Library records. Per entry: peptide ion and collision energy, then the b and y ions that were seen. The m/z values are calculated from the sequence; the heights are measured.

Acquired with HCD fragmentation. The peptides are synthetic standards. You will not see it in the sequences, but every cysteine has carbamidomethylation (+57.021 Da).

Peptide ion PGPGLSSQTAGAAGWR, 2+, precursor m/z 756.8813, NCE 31
155.081	46	b2
175.119	18	y1
252.134	4	b3
309.156	25	b4
395.204	1	y8++
418.220	14	y3
422.240	32	b5
489.257	15	y4
509.272	8	b6
560.294	6	y5
596.304	2	b7
602.807	1	y12++
617.315	24	y6
631.318	1	y13++
679.844	92	y14++
688.353	28	y7
708.355	28	y15++
724.362	5	b8
789.400	38	y8
825.410	3	b9
896.447	1	b10
917.459	19	y9
953.469	1	b11
1004.491	43	y10
1024.506	2	b12
1091.523	100	y11
1095.543	5	b13
1152.564	1	b14
1204.607	16	y12
1261.628	18	y13
1338.644	1	b15
1358.681	8	y14
1415.703	7	y15

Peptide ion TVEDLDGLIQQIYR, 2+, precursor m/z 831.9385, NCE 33
175.119	26	y1
201.123	73	b2
330.166	13	b3
338.182	24	y2
445.193	19	b4
451.266	13	y3
558.277	2	b5
579.325	27	y4
673.304	2	b6
707.383	58	y5
730.325	4	b7
820.468	72	y6
843.409	2	b8
933.552	20	y7
990.573	100	y8
1084.552	1	b10
1105.600	98	y9
1218.684	34	y10
1333.711	41	y11
1462.754	55	y12

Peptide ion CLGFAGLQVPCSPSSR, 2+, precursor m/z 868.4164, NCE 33
175.119	52	y1
262.151	12	y2
274.122	20	b2
331.143	36	b3
446.236	17	y4
790.351	100	y7
889.420	22	y8
1017.478	28	y9
1130.562	24	y10
1187.584	54	y11
1258.621	32	y12
1462.711	15	y14
1561.714	13	b15

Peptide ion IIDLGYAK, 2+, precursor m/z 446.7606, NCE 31
147.113	42	y1
218.150	15	y2
227.175	22	b2
342.202	13	b3
381.213	7	y3
438.235	21	y4
455.286	1	b4
551.319	22	y5
666.346	100	y6
675.371	1	b6
779.430	38	y7

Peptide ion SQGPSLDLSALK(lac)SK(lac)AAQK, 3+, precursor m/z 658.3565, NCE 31
138.089	1	y2++
147.113	34	y1
209.126	1	y4++
216.098	41	b2
273.119	14	b3
275.171	15	y2
309.184	4	y5++
346.208	28	y3
352.701	3	y6++
370.172	2	b4
417.246	27	y4
452.759	16	y7++
457.204	4	b5
509.301	8	y8++
544.819	2	y9++
570.288	8	b6
617.362	27	y5
635.338	1	b12++
678.854	1	b13++
685.315	17	b7
704.394	100	y6
758.933	1	y13++
798.399	14	b8
850.975	2	y15++
879.486	4	y16++
885.431	15	b9
904.510	55	y7
913.978	1	b17++
956.468	10	b10
1017.594	17	y8
1069.552	9	b11
1088.631	9	y9
1175.663	6	y10
1269.668	2	b12
1288.747	4	y11
1356.701	2	b13
1403.774	3	y12
1603.890	2	y14

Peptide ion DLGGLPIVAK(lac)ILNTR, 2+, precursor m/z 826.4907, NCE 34
175.119	20	y1
229.118	11	b2
286.140	10	b3
343.161	36	b4
390.210	6	y3
456.245	6	b5
503.294	17	y4
616.378	8	y5
816.494	7	y6
887.531	25	y7
986.599	27	y8
1196.736	100	y10

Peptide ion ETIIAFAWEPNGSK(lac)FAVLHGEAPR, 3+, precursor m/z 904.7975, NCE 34
175.119	65	y1
231.098	39	b2
272.172	36	y2
343.209	37	y3
344.182	52	b3
390.212	8	y7++
457.266	19	b4
529.273	68	y5
666.332	77	y6
777.905	18	y14++
779.416	98	y7
826.431	100	y15++
878.484	47	y8
949.521	62	y9
983.992	13	y17++
1096.590	63	y10
1296.706	34	y11
1383.738	16	y12
1440.759	28	y13
1651.855	71	y15

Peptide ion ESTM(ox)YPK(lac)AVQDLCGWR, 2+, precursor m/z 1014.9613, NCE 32
175.119	100	y1
217.082	18	b2
318.130	20	b3
361.198	23	y2
418.220	66	y3
465.165	49	b4
578.250	7	y4
612.284	11	b10++
628.228	24	b5
691.334	17	y5
726.340	11	b12++
834.866	45	b14++
925.397	1	b7
1033.488	33	y8
1304.642	21	y10